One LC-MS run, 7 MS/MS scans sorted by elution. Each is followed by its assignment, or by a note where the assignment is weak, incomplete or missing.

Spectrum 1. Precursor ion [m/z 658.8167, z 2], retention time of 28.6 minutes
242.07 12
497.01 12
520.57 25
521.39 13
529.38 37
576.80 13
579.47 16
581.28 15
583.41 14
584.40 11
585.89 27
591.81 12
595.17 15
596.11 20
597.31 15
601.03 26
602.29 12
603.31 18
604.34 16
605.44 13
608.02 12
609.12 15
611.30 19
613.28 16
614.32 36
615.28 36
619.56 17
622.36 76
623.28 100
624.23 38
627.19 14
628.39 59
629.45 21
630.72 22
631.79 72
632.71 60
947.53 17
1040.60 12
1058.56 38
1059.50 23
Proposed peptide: LQQTY[Phospho]AALNSK
Estimated probability: 70%
Runners-up: LQQT[Phospho]YAALNSK (15%)
Protein match: Ras GTPase-activating-like protein IQGAP1 (IQGAP1, P46940)
Annotation under the best match: 242.07 is b2, 602.29 is y10^2+, 603.31 is y6, 947.53 is y8

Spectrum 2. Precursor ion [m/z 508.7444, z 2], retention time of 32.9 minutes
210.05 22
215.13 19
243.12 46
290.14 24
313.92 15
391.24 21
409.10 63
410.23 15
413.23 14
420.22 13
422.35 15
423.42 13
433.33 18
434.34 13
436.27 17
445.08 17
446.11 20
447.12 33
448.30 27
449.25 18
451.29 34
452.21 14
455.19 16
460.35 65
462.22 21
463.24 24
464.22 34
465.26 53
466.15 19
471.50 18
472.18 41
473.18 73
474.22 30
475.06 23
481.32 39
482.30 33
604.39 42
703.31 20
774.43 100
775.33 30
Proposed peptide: IEAVY[Phospho]VSR
Estimated probability: 90%
Runners-up: IEAVYVS[Phospho]R (10%)
Modified residues: phosphorylation on Y5
Molecular formula: C42H70N11O16P
Backbone bonds with an ion: 3 of 7
Protein match: RNA-binding protein 15 (RBM15, Q96T37)
Annotation under the best match: 215.13 is a2, 243.12 is b2, 413.23 is b4, 604.39 is y4, 703.31 is y5, 774.43 is y6, 775.33 is y6 isotope

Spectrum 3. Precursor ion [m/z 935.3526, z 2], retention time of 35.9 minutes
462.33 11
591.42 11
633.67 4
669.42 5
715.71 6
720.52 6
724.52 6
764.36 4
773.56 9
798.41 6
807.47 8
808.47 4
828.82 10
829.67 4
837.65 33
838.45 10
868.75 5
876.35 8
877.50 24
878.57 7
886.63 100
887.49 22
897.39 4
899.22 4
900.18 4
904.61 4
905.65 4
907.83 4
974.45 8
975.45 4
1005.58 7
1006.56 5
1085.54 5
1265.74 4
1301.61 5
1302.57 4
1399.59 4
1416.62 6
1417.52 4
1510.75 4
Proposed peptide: LLEDS[Phospho]EES[Phospho]SEETVSR
Estimated probability: 70%
Runners-up: LLEDS[Phospho]EESS[Phospho]EETVSR (25%)
Protein match: Pre-mRNA-splicing factor ATP-dependent RNA helicase DHX16 (DHX16, O60231)
Annotation under the best match: 462.33 is y4, 591.42 is y5, 669.42 is b6-H3PO4, 720.52 is y6, 773.56 is y13-H3PO4^2+, 798.41 is b7-H3PO4, 807.47 is y7, 808.47 is y7 isotope, 876.35 is y8-H3PO4, 886.63 is precursor-H3PO4^2+, 974.45 is y8, 975.45 is y8 isotope, 1005.58 is y9-H3PO4, 1006.56 is y9-H3PO4 isotope, 1085.54 is y9-H2O, 1301.61 is y11-H3PO4, 1302.57 is y11-H3PO4 isotope, 1399.59 is y11, 1416.62 is y12-H3PO4, 1417.52 is y12-H3PO4 isotope, 1510.75 is b13-H3PO4

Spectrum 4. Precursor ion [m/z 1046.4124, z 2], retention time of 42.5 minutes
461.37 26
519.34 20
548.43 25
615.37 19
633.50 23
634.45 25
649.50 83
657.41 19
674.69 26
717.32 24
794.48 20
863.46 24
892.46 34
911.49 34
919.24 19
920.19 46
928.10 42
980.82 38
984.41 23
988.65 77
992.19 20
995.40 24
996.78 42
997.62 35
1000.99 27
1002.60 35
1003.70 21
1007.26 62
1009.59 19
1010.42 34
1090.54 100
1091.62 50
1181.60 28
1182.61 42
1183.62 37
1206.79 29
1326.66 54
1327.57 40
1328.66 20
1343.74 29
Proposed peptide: FLEENS[Phospho]SDPTY[Phospho]TSSLGGK
Estimated probability: 45%
Runners-up: FLEENSS[Phospho]DPTY[Phospho]TSSLGGK (20%); FLEENS[Phospho]SDPT[Phospho]YTSSLGGK (5%)
Annotation under the best match: 461.37 is y5, 519.34 is b4, 548.43 is y6, 615.37 is b5-H2O, 633.50 is b5, 649.50 is y7, 892.46 is y8, 984.41 is b8-H2O, 1002.60 is b8, 1003.70 is b8 isotope, 1090.54 is y10, 1091.62 is y10 isotope

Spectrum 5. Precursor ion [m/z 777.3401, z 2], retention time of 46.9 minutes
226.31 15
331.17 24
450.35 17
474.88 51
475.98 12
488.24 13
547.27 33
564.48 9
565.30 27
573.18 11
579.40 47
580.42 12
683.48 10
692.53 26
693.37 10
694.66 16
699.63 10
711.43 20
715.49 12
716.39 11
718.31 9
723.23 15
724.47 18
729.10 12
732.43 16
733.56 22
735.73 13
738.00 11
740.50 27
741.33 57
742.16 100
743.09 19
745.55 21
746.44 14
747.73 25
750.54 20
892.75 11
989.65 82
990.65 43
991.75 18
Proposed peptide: SY[Phospho]SM[Oxidation]PISIEFQR
Estimated probability: 70%
Runners-up: S[Phospho]YSM[Oxidation]PISIEFQR (20%); SYS[Phospho]M[Oxidation]PISIEFQR (5%)
Protein match: Protein lin-9 homolog (LIN9, Q5TKA1)
Annotation under the best match: 331.17 is b2, 450.35 is y3, 547.27 is b4-H2O, 565.30 is b4, 579.40 is y4, 580.42 is y4 isotope, 692.53 is y5, 693.37 is y5 isotope, 989.65 is y8, 990.65 is y8 isotope

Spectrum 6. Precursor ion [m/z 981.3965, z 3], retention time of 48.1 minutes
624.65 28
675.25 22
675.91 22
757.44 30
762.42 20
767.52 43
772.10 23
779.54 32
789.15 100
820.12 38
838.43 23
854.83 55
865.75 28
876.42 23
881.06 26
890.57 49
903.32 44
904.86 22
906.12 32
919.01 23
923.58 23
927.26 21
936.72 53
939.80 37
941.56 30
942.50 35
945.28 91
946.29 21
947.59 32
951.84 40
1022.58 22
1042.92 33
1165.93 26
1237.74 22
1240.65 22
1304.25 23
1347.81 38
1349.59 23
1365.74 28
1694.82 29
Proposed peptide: SSSS[+79.9663]NLGADDGYMPMTPGAALAGSGSGSC[+58.0055]R
Estimated probability: 15%
Runners-up: SSS[+79.9663]SNLGADDGYMPMTPGAALAGSGSGSC[+58.0055]R (15%); SS[+79.9663]SSNLGADDGYMPMTPGAALAGSGSGSC[+58.0055]R (15%); S[+79.9663]SSSNLGADDGYMPMTPGAALAGSGSGSC[+58.0055]R (10%)
Annotation under the best match: 624.65 is y6, 767.52 is b8-NH3, 854.83 is y18^2+, 936.72 is y19^2+, 951.84 is b19-H2O^2+, 1022.58 is y21^2+, 1304.25 is b28^2+, 1349.59 is y15, 1365.74 is b13, 1694.82 is b16

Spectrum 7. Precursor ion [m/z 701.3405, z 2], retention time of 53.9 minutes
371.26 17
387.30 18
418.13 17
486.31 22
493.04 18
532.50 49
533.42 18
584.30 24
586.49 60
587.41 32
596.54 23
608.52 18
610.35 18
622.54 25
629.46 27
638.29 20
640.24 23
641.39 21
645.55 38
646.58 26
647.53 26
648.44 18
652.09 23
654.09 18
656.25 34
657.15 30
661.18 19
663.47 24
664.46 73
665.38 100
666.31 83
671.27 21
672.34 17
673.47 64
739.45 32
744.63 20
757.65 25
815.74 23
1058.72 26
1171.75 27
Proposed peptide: TELY[Phospho]AVIDIER
Estimated probability: 99%
Modified residues: phosphorylation on Y4
Molecular formula: C59H97N14O23P
Backbone bonds with an ion: 6 of 10
Protein match: Fibroblast growth factor receptor substrate 2 (FRS2, Q8WU20)
Annotation: 532.50 is y4, 533.42 is y4 isotope, 586.49 is y9^2+, 645.55 is y5, 739.45 is b6-H2O, 744.63 is y6, 757.65 is b6, 815.74 is y7, 1058.72 is y8, 1171.75 is y9

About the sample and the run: Taxon: Homo sapiens. The study identifies direct substrates of the tyrosine phosphatase SHP2 (PTPN11) by combining three phosphoproteomic experiments in SHP2-knockout HEK293 cells re-expressing wild-type or substrate-trapping (C459S/D425A) SHP2 after EGF stimulation. The experiments are pull-down of the trapping mutant complex, global phosphotyrosine profiling, and an in vitro dephosphorylation assay of vanadate-released trapped substrates. DOK1 pull-downs were used for validation. Conditions of this sample: strain: HEK293 SHP2 knockout; material: cells; genotype: wild-type SHP2; treatment: EGF; extract: global, PT66 phosphotyrosine antibody and PolyMAC enrichment. Proteins were subjected to digestion with trypsin. Instrument: LTQ Orbitrap Velos, CID. Fragment m/z values are accurate only to about 0.5.